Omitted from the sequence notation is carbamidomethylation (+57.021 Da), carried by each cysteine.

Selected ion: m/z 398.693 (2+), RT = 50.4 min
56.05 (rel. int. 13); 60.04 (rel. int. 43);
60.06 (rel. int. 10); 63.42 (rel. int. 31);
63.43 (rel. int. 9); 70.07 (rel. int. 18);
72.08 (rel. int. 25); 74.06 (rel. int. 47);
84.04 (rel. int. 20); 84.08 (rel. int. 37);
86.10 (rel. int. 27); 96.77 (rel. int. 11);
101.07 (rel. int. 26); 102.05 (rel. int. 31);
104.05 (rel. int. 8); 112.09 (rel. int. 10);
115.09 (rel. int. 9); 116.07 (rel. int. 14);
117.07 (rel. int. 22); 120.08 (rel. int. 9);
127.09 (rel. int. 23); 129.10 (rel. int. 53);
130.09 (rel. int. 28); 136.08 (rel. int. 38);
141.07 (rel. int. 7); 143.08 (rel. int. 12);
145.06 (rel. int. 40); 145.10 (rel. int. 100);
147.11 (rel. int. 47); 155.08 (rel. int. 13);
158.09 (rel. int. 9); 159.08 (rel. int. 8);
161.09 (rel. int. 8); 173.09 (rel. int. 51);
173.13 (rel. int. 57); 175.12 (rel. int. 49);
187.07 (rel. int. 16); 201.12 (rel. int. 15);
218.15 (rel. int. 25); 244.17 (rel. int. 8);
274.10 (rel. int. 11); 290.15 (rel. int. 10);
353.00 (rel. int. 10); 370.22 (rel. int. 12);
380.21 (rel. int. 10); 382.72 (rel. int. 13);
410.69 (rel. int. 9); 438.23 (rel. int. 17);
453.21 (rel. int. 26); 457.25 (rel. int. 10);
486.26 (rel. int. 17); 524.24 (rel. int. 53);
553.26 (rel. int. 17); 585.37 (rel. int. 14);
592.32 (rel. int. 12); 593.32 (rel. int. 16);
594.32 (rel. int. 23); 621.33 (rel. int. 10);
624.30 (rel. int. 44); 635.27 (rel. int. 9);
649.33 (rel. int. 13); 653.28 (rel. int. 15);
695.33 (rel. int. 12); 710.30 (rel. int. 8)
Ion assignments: a1 = 74.06 | imm. K-NH3 = 84.08 | y1-H2O = 129.10 | y1-NH3 = 130.09 | imm. Y = 136.08 | a2 = 145.10 | y1 = 147.11 | b2-H2O = 155.08 | b2 = 173.09 | y2-NH3 = 201.12 | y2 = 218.15 | y4 = 438.23 | y5 = 553.26 | y6 = 624.30 | y7 = 695.33
Interpretation: TAADGYAK [99%]
Modifications: none
Formula: C34H53N9O13
Calculated mass: 795.3763 Da
Matched intensity: 38%
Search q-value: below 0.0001
Measured neutral mass: 795.371 Da
Residues whose order the peaks leave open: G5-Y6
Probably co-isolated: SGEAYDR (2+, m/z 399.17): b2 = 145.06 | y1 = 175.12 | b3 = 274.10 | y2 = 290.15 | y3 = 453.21 | y4 = 524.24 | y5 = 653.28 | y6 = 710.30

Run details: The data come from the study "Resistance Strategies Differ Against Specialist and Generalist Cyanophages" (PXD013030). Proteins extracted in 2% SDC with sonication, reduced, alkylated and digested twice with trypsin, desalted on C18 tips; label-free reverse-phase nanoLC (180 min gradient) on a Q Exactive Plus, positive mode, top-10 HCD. Experimental condition: organism: Synechococcus; treatment: cyanophage infection. Cleaved with trypsin. Peptides were fragmented with HCD.